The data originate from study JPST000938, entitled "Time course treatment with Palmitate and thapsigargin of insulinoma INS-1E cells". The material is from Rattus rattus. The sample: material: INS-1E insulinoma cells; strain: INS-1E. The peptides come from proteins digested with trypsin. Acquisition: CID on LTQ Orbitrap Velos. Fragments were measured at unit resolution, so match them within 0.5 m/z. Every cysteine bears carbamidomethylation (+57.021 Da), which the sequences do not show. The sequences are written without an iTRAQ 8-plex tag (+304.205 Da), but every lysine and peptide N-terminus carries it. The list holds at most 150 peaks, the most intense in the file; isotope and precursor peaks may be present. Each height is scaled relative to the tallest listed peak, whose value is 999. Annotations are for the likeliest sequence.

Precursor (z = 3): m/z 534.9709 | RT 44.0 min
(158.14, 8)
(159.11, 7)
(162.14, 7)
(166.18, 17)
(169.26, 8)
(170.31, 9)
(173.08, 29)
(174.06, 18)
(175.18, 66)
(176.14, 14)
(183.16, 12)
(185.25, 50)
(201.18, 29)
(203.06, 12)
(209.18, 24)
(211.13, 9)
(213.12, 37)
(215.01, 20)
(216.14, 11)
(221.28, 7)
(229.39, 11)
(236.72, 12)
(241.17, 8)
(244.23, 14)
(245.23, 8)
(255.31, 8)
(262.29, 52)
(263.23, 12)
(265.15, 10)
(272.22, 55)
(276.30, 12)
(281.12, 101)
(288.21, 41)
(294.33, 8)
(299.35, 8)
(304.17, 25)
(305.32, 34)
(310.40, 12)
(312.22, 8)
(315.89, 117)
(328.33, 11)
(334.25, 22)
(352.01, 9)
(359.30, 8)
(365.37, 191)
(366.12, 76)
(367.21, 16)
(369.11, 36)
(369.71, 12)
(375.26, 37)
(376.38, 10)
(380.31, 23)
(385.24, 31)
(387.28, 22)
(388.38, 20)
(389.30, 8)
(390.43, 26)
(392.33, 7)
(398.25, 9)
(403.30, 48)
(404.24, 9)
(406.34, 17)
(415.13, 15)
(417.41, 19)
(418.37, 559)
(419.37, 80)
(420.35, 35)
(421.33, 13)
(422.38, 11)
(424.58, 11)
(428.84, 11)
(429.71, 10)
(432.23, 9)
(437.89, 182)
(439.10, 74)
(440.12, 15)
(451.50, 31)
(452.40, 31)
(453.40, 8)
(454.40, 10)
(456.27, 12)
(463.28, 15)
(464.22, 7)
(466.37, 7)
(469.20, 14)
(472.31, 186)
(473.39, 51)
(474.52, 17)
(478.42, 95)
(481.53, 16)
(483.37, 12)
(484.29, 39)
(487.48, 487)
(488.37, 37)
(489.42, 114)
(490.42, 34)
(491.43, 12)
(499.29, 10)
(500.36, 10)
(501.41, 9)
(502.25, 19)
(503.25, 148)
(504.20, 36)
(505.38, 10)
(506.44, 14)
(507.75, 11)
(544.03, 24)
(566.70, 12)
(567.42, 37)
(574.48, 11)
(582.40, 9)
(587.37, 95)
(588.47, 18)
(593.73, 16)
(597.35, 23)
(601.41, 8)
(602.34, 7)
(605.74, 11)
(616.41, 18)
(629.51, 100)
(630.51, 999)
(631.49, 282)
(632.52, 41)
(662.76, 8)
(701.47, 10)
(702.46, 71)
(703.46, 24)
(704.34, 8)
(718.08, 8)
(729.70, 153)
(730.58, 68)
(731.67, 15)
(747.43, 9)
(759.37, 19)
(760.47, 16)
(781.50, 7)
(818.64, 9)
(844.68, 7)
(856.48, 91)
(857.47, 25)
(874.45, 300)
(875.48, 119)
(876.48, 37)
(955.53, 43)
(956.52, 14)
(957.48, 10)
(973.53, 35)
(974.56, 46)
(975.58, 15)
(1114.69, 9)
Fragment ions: y1 +R at 175.18; y2 +S at 262.29; y3 +L at 375.26; y4 +P at 472.31; y5 +D at 587.37; y6 +D at 702.46; y7++ +G at 380.31; y8 +N(deam) at 874.45; y8++ at 437.89; y9 +V at 973.53; y9++ at 487.48; y10++ +I at 544.03; b1 +L at 418.37; b3 +VI at 630.51; b3++ at 315.89; b4 +V at 729.70; b4++ at 365.37; b6++ +N(deam)G at 451.50; y8-H2O at 856.48; y9-H2O at 955.53; y9-H2O++ at 478.42; a1 at 390.43; a2 at 489.42; y3 iso1 at 376.38; b1 iso1 at 419.37; y4 iso1 at 473.39; y5 iso1 at 588.47; b3 iso1 at 631.49; y6 iso1 at 703.46; b4 iso1 at 730.58; y8 iso1 at 875.48; y9-H2O iso1 at 956.52
Candidate: LVIVN(deam)GDDPLSR (very likely, 95%)
Calculated monoisotopic mass: 1601.8931 Da | Matched intensity: 66% | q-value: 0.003 | Protein: DNA-directed RNA polymerase subunit (Polr2a, D4A5A6) | Order taken from the database: none